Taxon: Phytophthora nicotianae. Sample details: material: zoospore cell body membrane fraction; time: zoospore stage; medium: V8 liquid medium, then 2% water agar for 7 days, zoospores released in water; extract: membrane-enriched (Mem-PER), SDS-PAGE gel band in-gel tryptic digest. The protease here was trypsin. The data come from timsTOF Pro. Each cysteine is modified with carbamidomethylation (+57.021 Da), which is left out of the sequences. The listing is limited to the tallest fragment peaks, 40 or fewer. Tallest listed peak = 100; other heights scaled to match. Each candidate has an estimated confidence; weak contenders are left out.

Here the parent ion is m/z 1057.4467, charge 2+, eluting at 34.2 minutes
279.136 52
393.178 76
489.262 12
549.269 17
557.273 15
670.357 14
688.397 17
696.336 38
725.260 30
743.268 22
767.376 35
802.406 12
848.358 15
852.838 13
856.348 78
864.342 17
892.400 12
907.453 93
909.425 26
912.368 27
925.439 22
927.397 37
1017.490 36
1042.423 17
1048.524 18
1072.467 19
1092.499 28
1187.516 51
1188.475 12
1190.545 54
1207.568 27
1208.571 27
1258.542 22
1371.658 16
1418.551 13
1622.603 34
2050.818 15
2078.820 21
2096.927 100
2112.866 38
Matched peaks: 279.14 y(2); 393.18 y(3); 549.27 y(5); 696.34 y(6); 725.26 b(7)-H2O; 743.27 b(7); 767.38 y(7); 856.35 b(8); 925.44 y(9); 927.40 b(9); 1042.42 b(10); 1072.47 y(10); 1187.52 y(11); 1258.54 y(12); 1418.55 b(14)
Sequence: CSSASSYLADM[+15.9949]GTAFGVNPY (firm)
Modified residues: oxidation on M11
Monoisotopic mass: 2112.8769 Da
Precursor mass error: +0.9 ppm
Cleavages seen: 10 of 19
Peptide ends: one end was not made by the enzyme